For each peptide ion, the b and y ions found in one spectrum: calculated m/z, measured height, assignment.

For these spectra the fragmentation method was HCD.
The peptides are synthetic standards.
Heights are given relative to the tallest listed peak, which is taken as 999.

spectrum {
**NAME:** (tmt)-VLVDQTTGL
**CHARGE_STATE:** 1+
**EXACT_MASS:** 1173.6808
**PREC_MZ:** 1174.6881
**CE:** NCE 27
  <peak mz="329.239" i="240"/> [b1]
  <peak mz="391.219" i="10"/> [y4]
  <peak mz="442.323" i="330"/> [b2]
  <peak mz="519.277" i="10"/> [y5]
  <peak mz="541.391" i="470"/> [b3]
  <peak mz="634.304" i="20"/> [y6]
  <peak mz="656.418" i="999"/> [b4]
  <peak mz="733.373" i="10"/> [y7]
  <peak mz="784.477" i="440"/> [b5]
  <peak mz="846.457" i="70"/> [y8]
  <peak mz="885.524" i="450"/> [b6]
  <peak mz="986.572" i="360"/> [b7]
  <peak mz="1043.593" i="210"/> [b8]
}

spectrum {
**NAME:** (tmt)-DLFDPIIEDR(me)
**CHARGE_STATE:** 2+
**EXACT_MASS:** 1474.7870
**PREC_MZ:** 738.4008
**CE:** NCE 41
  <peak mz="189.135" i="999"/> [y1]
  <peak mz="304.162" i="320"/> [y2]
  <peak mz="345.197" i="679"/> [b1]
  <peak mz="433.204" i="30"/> [y3]
  <peak mz="458.281" i="230"/> [b2]
  <peak mz="546.288" i="20"/> [y4]
  <peak mz="605.350" i="100"/> [b3]
  <peak mz="720.377" i="340"/> [b4]
  <peak mz="756.425" i="310"/> [y6]
  <peak mz="817.429" i="30"/> [b5]
  <peak mz="871.452" i="10"/> [y7]
  <peak mz="930.513" i="20"/> [b6]
}

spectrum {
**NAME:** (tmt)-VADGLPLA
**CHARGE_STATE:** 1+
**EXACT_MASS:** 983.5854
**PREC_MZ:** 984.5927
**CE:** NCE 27
  <peak mz="300.192" i="130"/> [y3]
  <peak mz="329.239" i="150"/> [b1]
  <peak mz="400.276" i="120"/> [b2]
  <peak mz="515.303" i="490"/> [b3]
  <peak mz="572.324" i="200"/> [b4]
  <peak mz="656.361" i="10"/> [y7]
  <peak mz="685.408" i="999"/> [b5]
  <peak mz="782.461" i="30"/> [b6]
  <peak mz="895.545" i="30"/> [b7]
}

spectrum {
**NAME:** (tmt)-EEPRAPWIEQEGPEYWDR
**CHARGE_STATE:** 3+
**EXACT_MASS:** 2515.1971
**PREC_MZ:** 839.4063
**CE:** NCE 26
  <peak mz="175.119" i="939"/> [y1]
  <peak mz="290.146" i="50"/> [y2]
  <peak mz="359.213" i="130"/> [b1]
  <peak mz="371.208" i="210"/> [b4²⁺]
  <peak mz="406.727" i="150"/> [b5²⁺]
  <peak mz="433.196" i="50"/> [y6²⁺]
  <peak mz="461.706" i="40"/> [y7²⁺]
  <peak mz="476.225" i="50"/> [y3]
  <peak mz="488.255" i="999"/> [b2]
  <peak mz="548.293" i="80"/> [b7²⁺]
  <peak mz="604.835" i="160"/> [b8²⁺]
  <peak mz="639.289" i="260"/> [y4]
  <peak mz="669.356" i="440"/> [b9²⁺]
  <peak mz="733.385" i="210"/> [b10²⁺]
  <peak mz="797.907" i="799"/> [b11²⁺]
  <peak mz="826.418" i="250"/> [b12²⁺]
  <peak mz="865.384" i="90"/> [y6]
  <peak mz="922.405" i="380"/> [y7]
  <peak mz="939.465" i="370"/> [b14²⁺]
  <peak mz="1014.982" i="859"/> [y16²⁺]
  <peak mz="1020.997" i="160"/> [b15²⁺]
  <peak mz="1051.448" i="60"/> [y8]
  <peak mz="1079.503" i="70"/> [y17²⁺]
  <peak mz="1171.550" i="380"/> [b17²⁺]
  <peak mz="1179.506" i="110"/> [y9]
  <peak mz="1308.549" i="70"/> [y10]
}

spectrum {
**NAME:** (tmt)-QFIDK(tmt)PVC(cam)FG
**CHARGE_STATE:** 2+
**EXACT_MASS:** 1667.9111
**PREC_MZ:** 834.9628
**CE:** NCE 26
  <peak mz="358.229" i="250"/> [b1]
  <peak mz="383.138" i="50"/> [y3]
  <peak mz="505.297" i="120"/> [b2]
  <peak mz="545.837" i="250"/> [b5²⁺]
  <peak mz="579.260" i="100"/> [y5]
  <peak mz="618.381" i="170"/> [b3]
  <peak mz="643.897" i="420"/> [b7²⁺]
  <peak mz="723.913" i="509"/> [b8²⁺]
  <peak mz="733.408" i="899"/> [b4]
  <peak mz="797.447" i="490"/> [b9²⁺]
  <peak mz="936.517" i="999"/> [y6]
  <peak mz="1051.544" i="170"/> [y7]
  <peak mz="1090.666" i="200"/> [b5]
  <peak mz="1164.628" i="150"/> [y8]
  <peak mz="1286.787" i="60"/> [b7]
  <peak mz="1311.697" i="300"/> [y9]
}

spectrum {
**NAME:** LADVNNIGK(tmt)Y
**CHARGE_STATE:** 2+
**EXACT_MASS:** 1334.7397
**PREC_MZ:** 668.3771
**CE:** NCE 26
  <peak mz="185.128" i="30"/> [b2]
  <peak mz="300.155" i="190"/> [b3]
  <peak mz="399.224" i="50"/> [b4]
  <peak mz="469.269" i="10"/> [y6²⁺]
  <peak mz="513.267" i="30"/> [b5]
  <peak mz="539.339" i="70"/> [y2]
  <peak mz="577.840" i="60"/> [b9²⁺]
  <peak mz="596.361" i="999"/> [y3]
  <peak mz="627.310" i="80"/> [b6]
  <peak mz="709.445" i="270"/> [y4]
  <peak mz="740.394" i="90"/> [b7]
  <peak mz="823.488" i="240"/> [y5]
  <peak mz="937.530" i="410"/> [y6]
  <peak mz="1036.599" i="40"/> [y7]
  <peak mz="1151.626" i="40"/> [y8]
}

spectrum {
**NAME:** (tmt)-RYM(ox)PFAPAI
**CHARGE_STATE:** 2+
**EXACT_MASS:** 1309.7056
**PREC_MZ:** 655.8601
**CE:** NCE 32
  <peak mz="132.102" i="30"/> [y1]
  <peak mz="203.139" i="80"/> [y2]
  <peak mz="300.192" i="999"/> [y3]
  <peak mz="371.229" i="120"/> [y4]
  <peak mz="386.271" i="50"/> [b1]
  <peak mz="397.215" i="20"/> [b4²⁺]
  <peak mz="470.749" i="230"/> [b5²⁺]
  <peak mz="506.268" i="470"/> [b6²⁺]
  <peak mz="549.335" i="20"/> [b2]
  <peak mz="554.794" i="160"/> [b7²⁺]
  <peak mz="590.313" i="240"/> [b8²⁺]
  <peak mz="615.350" i="90"/> [y6]
  <peak mz="696.370" i="60"/> [b3]
  <peak mz="940.491" i="50"/> [b5]
  <peak mz="1011.528" i="240"/> [b6]
  <peak mz="1179.618" i="20"/> [b8]
}

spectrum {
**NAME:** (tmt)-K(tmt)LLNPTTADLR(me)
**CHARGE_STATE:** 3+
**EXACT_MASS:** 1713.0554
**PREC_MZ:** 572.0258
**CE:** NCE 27
  <peak mz="189.135" i="20"/> [y1]
  <peak mz="302.219" i="679"/> [y2]
  <peak mz="350.760" i="20"/> [b2²⁺]
  <peak mz="394.219" i="10"/> [y7²⁺]
  <peak mz="407.302" i="80"/> [b3²⁺]
  <peak mz="464.323" i="110"/> [b4²⁺]
  <peak mz="563.373" i="30"/> [b6²⁺]
  <peak mz="613.897" i="20"/> [b7²⁺]
  <peak mz="649.416" i="10"/> [b8²⁺]
  <peak mz="706.929" i="999"/> [b9²⁺]
  <peak mz="763.471" i="10"/> [b10²⁺]
  <peak mz="787.431" i="50"/> [y7]
  <peak mz="901.474" i="30"/> [y8]
  <peak mz="927.639" i="10"/> [b4]
}

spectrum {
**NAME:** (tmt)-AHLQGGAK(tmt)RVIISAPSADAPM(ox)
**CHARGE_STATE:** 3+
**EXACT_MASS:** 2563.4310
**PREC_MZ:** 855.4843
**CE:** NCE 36
  <peak mz="166.053" i="220"/> [y1]
  <peak mz="263.106" i="999"/> [y2]
  <peak mz="301.207" i="70"/> [b1]
  <peak mz="334.143" i="60"/> [y3]
  <peak mz="438.266" i="90"/> [b2]
  <peak mz="551.350" i="50"/> [b3]
  <peak mz="611.377" i="10"/> [b8²⁺]
  <peak mz="679.409" i="40"/> [b4]
  <peak mz="689.428" i="20"/> [b9²⁺]
  <peak mz="736.430" i="20"/> [b5]
  <peak mz="738.962" i="40"/> [b10²⁺]
  <peak mz="795.504" i="80"/> [b11²⁺]
  <peak mz="852.046" i="60"/> [b12²⁺]
  <peak mz="895.562" i="90"/> [b13²⁺]
  <peak mz="931.080" i="100"/> [b14²⁺]
  <peak mz="979.607" i="20"/> [b15²⁺]
  <peak mz="1023.123" i="40"/> [b16²⁺]
  <peak mz="1058.641" i="40"/> [b17²⁺]
  <peak mz="1116.155" i="579"/> [b18²⁺]
  <peak mz="1151.673" i="70"/> [b19²⁺]
}

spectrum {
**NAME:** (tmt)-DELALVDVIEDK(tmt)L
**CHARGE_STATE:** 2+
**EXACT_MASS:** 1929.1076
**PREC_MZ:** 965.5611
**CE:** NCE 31
  <peak mz="345.197" i="220"/> [b1]
  <peak mz="474.240" i="400"/> [b2]
  <peak mz="489.360" i="999"/> [y2]
  <peak mz="587.324" i="420"/> [b3]
  <peak mz="604.387" i="240"/> [y3]
  <peak mz="658.361" i="500"/> [b4]
  <peak mz="733.429" i="210"/> [y4]
  <peak mz="771.445" i="579"/> [b5]
  <peak mz="846.513" i="260"/> [y5]
  <peak mz="870.513" i="430"/> [b6]
  <peak mz="900.014" i="220"/> [b12²⁺]
  <peak mz="945.582" i="360"/> [y6]
  <peak mz="985.540" i="490"/> [b7]
  <peak mz="1060.609" i="340"/> [y7]
  <peak mz="1084.609" i="180"/> [b8]
  <peak mz="1159.677" i="240"/> [y8]
  <peak mz="1197.693" i="130"/> [b9]
  <peak mz="1272.761" i="170"/> [y9]
  <peak mz="1326.735" i="80"/> [b10]
  <peak mz="1343.798" i="180"/> [y10]
  <peak mz="1441.762" i="220"/> [b11]
  <peak mz="1456.882" i="60"/> [y11]
  <peak mz="1585.925" i="40"/> [y12]
}